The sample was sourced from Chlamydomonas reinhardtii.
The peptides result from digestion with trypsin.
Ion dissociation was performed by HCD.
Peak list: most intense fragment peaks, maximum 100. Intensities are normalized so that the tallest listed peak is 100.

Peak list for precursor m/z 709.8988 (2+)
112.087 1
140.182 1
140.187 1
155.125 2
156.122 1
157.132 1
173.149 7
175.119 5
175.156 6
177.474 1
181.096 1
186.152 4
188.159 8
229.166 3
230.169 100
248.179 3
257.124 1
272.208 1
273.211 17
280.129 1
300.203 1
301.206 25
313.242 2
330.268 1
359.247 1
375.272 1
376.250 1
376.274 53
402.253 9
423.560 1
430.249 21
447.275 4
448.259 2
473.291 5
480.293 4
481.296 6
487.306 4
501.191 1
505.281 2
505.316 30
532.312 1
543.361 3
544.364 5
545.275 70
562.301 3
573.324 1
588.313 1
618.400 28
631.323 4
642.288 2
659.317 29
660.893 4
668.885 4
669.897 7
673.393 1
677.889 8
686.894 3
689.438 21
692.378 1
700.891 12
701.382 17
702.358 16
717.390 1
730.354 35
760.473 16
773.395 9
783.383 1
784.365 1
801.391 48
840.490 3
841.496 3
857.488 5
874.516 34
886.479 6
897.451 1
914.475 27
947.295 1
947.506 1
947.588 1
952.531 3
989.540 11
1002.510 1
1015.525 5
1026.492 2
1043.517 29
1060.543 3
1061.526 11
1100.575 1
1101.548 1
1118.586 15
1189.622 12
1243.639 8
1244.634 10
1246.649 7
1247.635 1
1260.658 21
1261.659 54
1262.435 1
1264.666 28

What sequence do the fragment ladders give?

From precursor m/z 709.8988 and charge 2+, the neutral mass comes to 1417.783 Da.

Take water plus a proton (19.018) as the start and read the y series from the C-terminus:
y1 376.274: +357.256 = K(+229.16)
y2 505.316: +129.042 = E
y3 618.400: +113.084 = L/I
y4 689.438: +71.038 = A
y5 760.473: +71.035 = A
y6 874.516: +114.043 = N
y7 989.540: +115.024 = D
y8 1118.586: +129.046 = E
The gap from the last y ion to the whole peptide (MH+) is 300.20, which corresponds to A with the terminal +229.16

b-ion ladder, read starting at the N-terminus, from a single proton (1.007):
b1 301.206: +300.199 = A with the terminal +229.16
b2 430.249: +129.043 = E
b3 545.275: +115.026 = D
b4 659.317: +114.042 = N
b5 730.354: +71.037 = A
b6 801.391: +71.037 = A
b7 914.475: +113.084 = L/I
b8 1043.517: +129.042 = E
Mass difference, last b ion to MH+ minus H2O: 357.26 = K(+229.16)

The match is (+229.16)-AEDNAALEK(+229.16) (calculated mass 1417.782 Da). The ladders do not distinguish L from I.

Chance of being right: 99%
Fragment assignments:
intact tag	230.169
NAA internal	257.124
a1	273.211
b1	301.206
y1-NH3	359.247
y1	376.274
a2	402.253
b2	430.249
y2-H2O	487.306
y2	505.316
b3	545.275
y3	618.400
a4	631.323
b4-NH3	642.288
b4	659.317
y4	689.438
precursor-H2O++	700.891
precursor-NH3++	701.382
a5	702.358
b5	730.354
y5	760.473
a6	773.395
b6-H2O	783.383
b6-NH3	784.365
b6	801.391
y6-NH3	857.488
y6	874.516
a7	886.479
b7-NH3	897.451
b7	914.475
y7	989.540
a8	1015.525
b8-NH3	1026.492
b8	1043.517
y8-H2O	1100.575
y8	1118.586